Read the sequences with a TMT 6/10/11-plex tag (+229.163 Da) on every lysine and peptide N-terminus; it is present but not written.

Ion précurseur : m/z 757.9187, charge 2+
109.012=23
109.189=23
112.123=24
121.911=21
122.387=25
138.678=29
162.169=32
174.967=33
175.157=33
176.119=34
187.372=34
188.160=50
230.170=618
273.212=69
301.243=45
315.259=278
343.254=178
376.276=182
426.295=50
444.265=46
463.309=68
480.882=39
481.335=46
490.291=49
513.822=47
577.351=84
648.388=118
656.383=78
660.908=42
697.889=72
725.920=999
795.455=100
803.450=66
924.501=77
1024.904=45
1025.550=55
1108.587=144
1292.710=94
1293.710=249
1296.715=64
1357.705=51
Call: IM[Oxidation]TEFANSK
Probability correct: 0.99
Modifications: oxidation on M2 | Elemental formula: C61[13C]8H113N13[15N]2O20S | Error: +0.8 ppm | Intensity explained: 71% | Backbone bonds with an ion: 8 of 8 | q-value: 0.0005 | From protein: Syncytin-Car1 (CAR1, A0A8C0M2D7) | Residues: 126-134 | Measured neutral mass: 1513.823 Da | Residues whose order the peaks leave open: none
Ions assigned:
* 230.17 = cleaved tag
* 315.26 = a1
* 343.25 = b1
* 376.28 = y1
* 426.30 = b2-CH4SO
* 463.31 = y2
* 490.29 = b2
* 577.35 = y3
* 648.39 = y4
* 656.38 = b4-CH4SO
* 725.92 = precursor-CH4SO++
* 795.46 = y5
* 803.45 = b5-CH4SO
* 924.50 = y6
* 1025.55 = y7
* 1108.59 = y8-CH4SO

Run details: The biological source of the sample is Canis lupus familiaris. Conditions of this sample: strain: MDCK-II. The digest was prepared with trypsin. Measurements were performed with Orbitrap Fusion Lumos as the instrument.